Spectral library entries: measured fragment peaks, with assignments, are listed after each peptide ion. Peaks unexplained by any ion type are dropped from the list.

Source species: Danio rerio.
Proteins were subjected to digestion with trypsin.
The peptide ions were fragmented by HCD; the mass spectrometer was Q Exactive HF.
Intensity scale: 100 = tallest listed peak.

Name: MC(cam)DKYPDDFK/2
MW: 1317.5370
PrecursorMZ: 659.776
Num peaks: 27
120.081 25 Imm-F
129.103 85 y1-H2O
130.087 38 y1-NH3
133.043 10 Imm-C(cam)
136.076 22 Imm-Y
147.113 59 y1
264.084 10 a2
292.079 43 b2
294.182 100 y2
328.114 12 int. PDD
407.106 21 b3
409.207 25 y3
475.184 10 int. PDDF
491.175 10 int. YPDD
535.201 19 b4
567.227 10 int. C(cam)DKY
594.254 28 y9^2
603.273 10 y5-H2O
621.289 94 y5
680.253 19 b5-H2O
698.266 51 b5
766.342 13 y6-H2O
784.355 44 y6
912.453 21 y7
1025.366 23 b8
1027.476 36 y8
1187.500 13 y9
Confidence: very high

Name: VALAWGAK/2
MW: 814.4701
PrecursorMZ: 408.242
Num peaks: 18
129.103 10 y1-H2O
130.087 5 y1-NH3
143.118 26 a2
147.113 14 y1
157.134 4 int. AL-CO
159.092 5 Imm-W
171.113 20 b2
185.129 2 int. AL
201.124 100 y2-NH3
218.151 3 y2
275.172 10 y3
284.196 2 b3
315.146 3 int. AWG
428.230 2 int. LAWG
461.253 13 y4
532.290 15 y5
645.373 26 y6
716.411 23 y7
Confidence: very high

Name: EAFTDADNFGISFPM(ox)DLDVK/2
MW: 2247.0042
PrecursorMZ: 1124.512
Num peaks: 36
120.081 40 Imm-F
129.103 10 y1-H2O
147.113 19 y1
201.087 22 b2
246.182 19 y2
249.124 8 int. FT
330.145 10 b3-H2O
348.156 12 b3
360.122 9 int. PM(ox)D
361.211 17 y3
364.151 9 int. FTD
403.148 10 int. TDAD
431.193 16 b4-H2O
474.294 15 y4
546.217 12 b5-H2O
564.230 9 b5
588.234 31 int. PM(ox)DLD
589.322 10 y5
617.258 14 b6-H2O
687.307 10 int. PM(ox)DLDV
769.414 50 y7-CH4SO
833.413 100 y7
847.319 12 b8-NH3
916.479 13 y8-CH4SO
980.479 31 y8
993.392 18 b9-H2O
1003.507 34 y9-CH4SO
1011.401 12 b9
1067.511 74 y9
1173.624 26 y11-CH4SO
1180.583 12 y10
1237.612 53 y11
1384.669 15 y12
1498.709 8 y13
1613.739 10 y14
1684.771 9 y15
Confidence: very high

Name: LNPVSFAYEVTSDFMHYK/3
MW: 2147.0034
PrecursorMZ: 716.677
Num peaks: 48
110.072 13 Imm-H
120.081 18 Imm-F
129.103 9 y1-H2O
136.076 42 Imm-Y
147.113 10 y1
169.134 98 int. PV-CO
183.113 68 int. VT-H2O
197.129 44 int. PV
200.140 25 a2
201.124 7 int. VT
207.114 19 int. SF-CO
211.108 52 b2-NH3
228.135 84 b2
235.108 25 int. SF
266.151 13 int. PVS-H2O
284.161 32 int. PVS
293.114 16 int. YE
301.130 7 int. HY
306.145 25 int. SFA
310.176 21 y2
311.175 8 int. NPV
364.149 11 int. AYE
431.230 14 int. PVSF
447.236 36 y3
464.207 8 y7^2
469.210 7 int. SFAY
502.267 29 int. PVSFA
514.729 13 y8^2
564.265 7 y9^2
578.278 16 y4
640.968 6 y16^3
665.331 21 int. PVSFAY
710.318 8 y11^2
725.346 27 y5
745.834 10 y12^2
840.373 25 y6
862.889 16 y14^2
927.405 54 y7
960.948 20 y16^2
1010.441 6 y8-H2O
1028.453 100 y8
1127.522 44 y9
1238.552 6 y10-H2O
1256.566 34 y10
1419.627 32 y11
1490.670 20 y12
1637.733 6 y13
1724.767 12 y14
Confidence: very high

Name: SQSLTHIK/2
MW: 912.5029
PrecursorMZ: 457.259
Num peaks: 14
110.072 23 Imm-H
129.103 43 y1-H2O
130.087 11 y1-NH3
147.113 23 y1
199.072 17 b2-NH3
216.099 52 b2
260.198 13 y2
397.258 19 y3
404.739 8 y7-H2O^2
405.231 14 y7-NH3^2
498.306 25 y4
611.391 15 y5
698.422 100 y6
809.452 12 y7-NH3
Confidence: very high